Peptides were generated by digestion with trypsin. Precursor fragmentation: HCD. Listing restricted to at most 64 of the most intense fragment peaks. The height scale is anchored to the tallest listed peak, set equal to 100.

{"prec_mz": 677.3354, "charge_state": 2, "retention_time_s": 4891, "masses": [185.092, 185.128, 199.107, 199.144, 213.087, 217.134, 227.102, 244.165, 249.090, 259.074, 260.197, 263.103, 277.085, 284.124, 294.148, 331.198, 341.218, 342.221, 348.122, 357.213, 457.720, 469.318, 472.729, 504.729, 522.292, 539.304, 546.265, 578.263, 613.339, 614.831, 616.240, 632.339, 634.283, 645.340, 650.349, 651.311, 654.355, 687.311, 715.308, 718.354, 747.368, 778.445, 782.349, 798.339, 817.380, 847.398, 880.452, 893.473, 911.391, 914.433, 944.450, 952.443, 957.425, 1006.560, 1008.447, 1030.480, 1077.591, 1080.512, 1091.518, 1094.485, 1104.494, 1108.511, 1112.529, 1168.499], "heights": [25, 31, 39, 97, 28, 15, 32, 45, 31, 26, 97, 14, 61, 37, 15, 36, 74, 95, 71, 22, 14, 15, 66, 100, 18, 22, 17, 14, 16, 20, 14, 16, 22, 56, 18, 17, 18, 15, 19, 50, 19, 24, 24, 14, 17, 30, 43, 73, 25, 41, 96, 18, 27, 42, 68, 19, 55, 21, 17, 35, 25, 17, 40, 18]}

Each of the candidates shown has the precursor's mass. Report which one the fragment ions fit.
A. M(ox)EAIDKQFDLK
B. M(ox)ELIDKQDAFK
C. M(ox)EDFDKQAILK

A: M(ox)EAIDKQFDLK.

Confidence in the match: 90%
Explained peaks: b2-CH4SO at 213.09, a2 at 249.09, b2-H2O at 259.07, y2 at 260.20, b2 at 277.09, b3-CH4SO at 284.12, b3 at 348.12, y3-H2O at 357.21, y4 at 522.29, y9++ at 539.30, y5-H2O at 632.34, parent-CH4SO++ at 645.34, y5 at 650.35, y6 at 778.45, y7 at 893.47, y8 at 1006.56, b9-CH4SO at 1030.48, y9 at 1077.59, b9 at 1094.49